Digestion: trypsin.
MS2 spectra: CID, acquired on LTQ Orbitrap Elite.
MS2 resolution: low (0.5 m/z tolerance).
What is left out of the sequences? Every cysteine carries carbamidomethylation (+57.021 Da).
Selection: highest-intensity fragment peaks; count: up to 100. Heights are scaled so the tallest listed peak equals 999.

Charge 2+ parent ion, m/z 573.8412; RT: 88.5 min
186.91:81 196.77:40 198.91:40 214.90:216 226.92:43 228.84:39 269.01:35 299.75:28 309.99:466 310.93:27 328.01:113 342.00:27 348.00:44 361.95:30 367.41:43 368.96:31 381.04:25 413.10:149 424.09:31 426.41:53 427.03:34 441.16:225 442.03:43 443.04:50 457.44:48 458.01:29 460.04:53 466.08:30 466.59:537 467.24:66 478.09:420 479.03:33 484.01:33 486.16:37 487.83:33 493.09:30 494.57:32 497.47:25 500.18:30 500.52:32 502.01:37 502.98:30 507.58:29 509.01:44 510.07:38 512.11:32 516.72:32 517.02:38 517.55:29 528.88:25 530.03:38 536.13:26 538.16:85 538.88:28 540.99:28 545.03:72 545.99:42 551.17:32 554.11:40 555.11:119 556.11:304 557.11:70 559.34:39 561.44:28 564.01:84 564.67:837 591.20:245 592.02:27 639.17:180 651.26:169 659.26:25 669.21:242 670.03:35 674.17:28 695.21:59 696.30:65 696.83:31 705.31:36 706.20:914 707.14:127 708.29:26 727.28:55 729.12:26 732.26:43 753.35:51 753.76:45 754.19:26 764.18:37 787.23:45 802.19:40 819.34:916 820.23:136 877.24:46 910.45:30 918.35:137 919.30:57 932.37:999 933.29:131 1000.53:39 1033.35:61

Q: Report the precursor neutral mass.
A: Neutral mass: 1145.668 Da; formula: (m/z − 1.00728) × 2.

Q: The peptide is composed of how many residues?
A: It contains 10 residues.

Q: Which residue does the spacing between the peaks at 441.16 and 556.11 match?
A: The separation is 114.95, consistent with aspartate (D) at residue mass 115.03.

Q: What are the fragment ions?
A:
y3: 381.04
y4: 478.09
y5: 591.20
y6: 706.20
y7: 819.34
y8: 932.37
y8^2: 466.59
y9: 1033.35
b2: 214.90
b3: 328.01
b4: 441.16
b5: 556.11
b6: 669.21
b3-H2O: 309.99
b5-H2O: 538.16
b6-H2O: 651.26
a2: 186.91
a4: 413.10
precursor-H2O^2: 564.67
b4 13C: 442.03
y4 13C: 479.03
b5 13C: 557.11
y5 13C: 592.02
b6 13C: 670.03
y6 13C: 707.14
y7 13C: 820.23
y8 13C: 933.29

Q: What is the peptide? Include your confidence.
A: LTIIDLPSFK
Estimated probability: 99%

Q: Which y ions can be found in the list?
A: y3, y4, y5, y6, y7, y8 and y9.

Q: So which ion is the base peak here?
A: Peak at m/z 932.37, assigned y8: the last 8 residues (IIDLPSFK), charge 1+.

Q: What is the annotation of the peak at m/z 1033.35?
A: Ion: y9. m/z: 1033.35. Corresponds to the last 9 residues (TIIDLPSFK), charge 1+.

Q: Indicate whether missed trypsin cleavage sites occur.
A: Missed sites: 0.